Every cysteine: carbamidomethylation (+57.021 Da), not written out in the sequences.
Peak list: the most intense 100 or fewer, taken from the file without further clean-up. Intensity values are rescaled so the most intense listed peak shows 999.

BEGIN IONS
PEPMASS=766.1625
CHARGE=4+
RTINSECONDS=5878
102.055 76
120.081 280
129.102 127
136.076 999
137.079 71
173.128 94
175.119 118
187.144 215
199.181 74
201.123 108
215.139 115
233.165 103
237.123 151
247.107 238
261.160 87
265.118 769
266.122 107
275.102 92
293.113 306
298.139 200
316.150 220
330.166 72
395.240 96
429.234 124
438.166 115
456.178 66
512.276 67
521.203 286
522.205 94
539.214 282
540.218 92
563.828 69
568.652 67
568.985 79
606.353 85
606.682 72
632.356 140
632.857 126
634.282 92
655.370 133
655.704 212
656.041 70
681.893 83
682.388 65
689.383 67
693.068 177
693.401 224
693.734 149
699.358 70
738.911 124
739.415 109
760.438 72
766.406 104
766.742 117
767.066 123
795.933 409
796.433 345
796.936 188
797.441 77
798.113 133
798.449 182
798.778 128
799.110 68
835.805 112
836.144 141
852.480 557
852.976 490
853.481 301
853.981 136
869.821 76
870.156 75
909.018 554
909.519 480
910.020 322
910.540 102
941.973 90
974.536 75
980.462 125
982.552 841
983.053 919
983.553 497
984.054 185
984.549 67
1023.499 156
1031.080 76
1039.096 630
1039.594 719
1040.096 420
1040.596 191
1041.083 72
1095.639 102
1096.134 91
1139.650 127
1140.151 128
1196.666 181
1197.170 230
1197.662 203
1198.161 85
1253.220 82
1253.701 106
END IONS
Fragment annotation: y1 175.119; y6^2 395.240; y9^2 563.828; y10^2 632.356; y11^2 681.893; y12^2 738.911; y13^2 795.933; y14^2 852.480; y14^3 568.652; y15^2 909.018; y15^3 606.353; y16^2 982.552; y16^3 655.370; y17^2 1039.096; y17^3 693.068; y18^2 1095.639; y20^2 1196.666; y20^3 798.113; y21^2 1253.220; y21^3 835.805; b2 293.113; b3 456.178; b2-H2O 275.102; b3-H2O 438.166; b4-H2O 539.214; a1 102.055; a2 265.118; internal SI-CO 173.128; internal TL-CO 187.144; internal SI 201.123; internal TL 215.139; internal LF-CO 233.165; internal LF 261.160; internal LDS-H2O 298.139; internal LDS 316.150; internal TLD 330.166; internal LDSI 429.234; immonium F 120.081; immonium Y 136.076; immonium Y 13C 137.079; a2 13C 266.122; b4-H2O 13C 540.218; y14^3 13C 568.985; y15^3 13C 606.682; y10^2 13C 632.857; y16^3 13C 655.704; y16^3 13C2 656.041; y17^3 13C 693.401; y17^3 13C2 693.734; y12^2 13C 739.415; y13^2 13C 796.433; y13^2 13C2 796.936; y13^2 13C3 797.441; y20^3 13C 798.449; y20^3 13C2 798.778; y20^3 13C3 799.110; y21^3 13C 836.144; y14^2 13C 852.976; y14^2 13C2 853.481; y14^2 13C3 853.981; y15^2 13C 909.519; y15^2 13C2 910.020; y16^2 13C 983.053; y16^2 13C2 983.553; y16^2 13C3 984.054; y17^2 13C 1039.594; y17^2 13C2 1040.096; y17^2 13C3 1040.596; y18^2 13C 1096.134; y20^2 13C 1197.170; y20^2 13C2 1197.662; y20^2 13C3 1198.161
Top hit: EYYTLDSILFLLNNVHLSHPVYVRR
Estimated probability: 0.99
Alternative assignments: -
Modified residues: none | Calculated monoisotopic mass: 3060.6185 Da | Precursor error: +0.8 ppm | Neutral mass: 3060.621 Da | Residues whose order the peaks leave open: E1-Y2, D6-S7, L17-H19, P20-R24

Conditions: Biological source: Homo sapiens. Protease: trypsin. Note that fragmentation was by HCD.